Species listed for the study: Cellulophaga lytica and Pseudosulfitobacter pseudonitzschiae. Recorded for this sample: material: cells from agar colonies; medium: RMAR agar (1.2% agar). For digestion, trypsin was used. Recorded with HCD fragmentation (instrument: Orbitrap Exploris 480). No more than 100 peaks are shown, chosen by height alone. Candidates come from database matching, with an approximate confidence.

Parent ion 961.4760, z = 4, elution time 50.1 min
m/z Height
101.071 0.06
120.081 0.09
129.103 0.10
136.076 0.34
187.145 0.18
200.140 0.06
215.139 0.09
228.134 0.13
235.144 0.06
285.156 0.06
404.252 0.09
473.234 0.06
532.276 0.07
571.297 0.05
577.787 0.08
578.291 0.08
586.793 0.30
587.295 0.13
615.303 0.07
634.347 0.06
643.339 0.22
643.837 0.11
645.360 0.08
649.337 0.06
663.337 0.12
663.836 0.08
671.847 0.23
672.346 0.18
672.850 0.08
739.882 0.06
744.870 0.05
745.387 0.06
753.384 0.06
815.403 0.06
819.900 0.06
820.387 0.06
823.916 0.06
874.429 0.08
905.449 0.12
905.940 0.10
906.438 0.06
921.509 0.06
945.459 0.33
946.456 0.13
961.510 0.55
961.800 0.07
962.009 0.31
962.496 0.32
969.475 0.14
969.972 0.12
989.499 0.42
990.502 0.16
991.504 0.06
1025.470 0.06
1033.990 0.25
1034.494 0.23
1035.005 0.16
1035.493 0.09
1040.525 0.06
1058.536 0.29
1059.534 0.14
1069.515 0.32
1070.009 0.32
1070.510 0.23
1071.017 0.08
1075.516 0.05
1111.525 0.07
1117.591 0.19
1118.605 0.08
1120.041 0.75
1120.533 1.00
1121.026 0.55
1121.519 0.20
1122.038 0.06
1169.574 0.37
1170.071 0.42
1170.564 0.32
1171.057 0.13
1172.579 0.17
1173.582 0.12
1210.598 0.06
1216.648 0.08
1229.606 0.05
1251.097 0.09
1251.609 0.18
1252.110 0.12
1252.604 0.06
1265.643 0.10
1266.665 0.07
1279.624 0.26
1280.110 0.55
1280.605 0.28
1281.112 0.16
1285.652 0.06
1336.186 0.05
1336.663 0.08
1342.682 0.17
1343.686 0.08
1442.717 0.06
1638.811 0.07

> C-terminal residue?
Lysine, K.

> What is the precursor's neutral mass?
Neutral mass: 3841.875 Da; formula: (m/z − 1.00728) × 4.

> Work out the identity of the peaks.
404.252 = y4 | 634.347 = y6 | 989.499 = y9 | 1117.591 = y10 | 1216.648 = y11 | 823.916 = y14++ | 905.449 = y15++ | 969.475 = y16++ | 1033.990 = y17++ | 1069.515 = y18++ | 1120.041 = y19++ | 1169.574 = y20++ | 1251.097 = y21++ | 1279.624 = y22++ | 745.387 = b7 | 874.429 = b8 | 945.459 = b9 | 473.234 = b9++ | 1058.536 = b10 | 1172.579 = b11 | 586.793 = b11++ | 1285.652 = b12 | 643.339 = b12++ | 1342.682 = b13 | 671.847 = b13++ | 753.384 = b14++ | 129.103 = y1-H2O | 815.403 = y14-NH3++ | 1025.470 = y17-NH3++ | 1040.525 = b10-H2O | 577.787 = b11-H2O++ | 578.291 = b11-NH3++ | 663.337 = b13-NH3++ | 744.870 = b14-NH3++ | 187.145 = TL-CO internal | 200.140 = IN-CO internal | 215.139 = TL internal | 228.134 = IN internal | 285.156 = NLG internal | 101.071 = imm Q | 136.076 = imm Y | 587.295 = b11++ isotope | 643.837 = b12++ isotope | 663.836 = b13-NH3++ isotope | 672.346 = b13++ isotope | 672.850 = b13++ 2nd isotope | 946.456 = b9 isotope | 969.972 = y16++ isotope | 990.502 = y9 isotope | 991.504 = y9 2nd isotope | 1034.494 = y17++ isotope | 1035.005 = y17++ 2nd isotope | 1059.534 = b10 isotope | 1070.009 = y18++ isotope | 1070.510 = y18++ 2nd isotope | 1071.017 = y18++ 3rd isotope | 1120.533 = y19++ isotope | 1121.026 = y19++ 2nd isotope | 1121.519 = y19++ 3rd isotope | 1170.071 = y20++ isotope | 1170.564 = y20++ 2nd isotope | 1171.057 = y20++ 3rd isotope | 1173.582 = b11 isotope | 1251.609 = y21++ isotope | 1252.110 = y21++ 2nd isotope | 1252.604 = y21++ 3rd isotope | 1343.686 = b13 isotope

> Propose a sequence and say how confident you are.
N[+0.9840]GTTLKEEAINLGYVTAEQYDEWVKPEEMVGSLK
ID confidence: very likely

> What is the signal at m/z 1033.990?
At m/z 1033.990 the ion is y17++, which denotes the last 17 residues (EQYDEWVKPEEMVGSLK), charge 2+.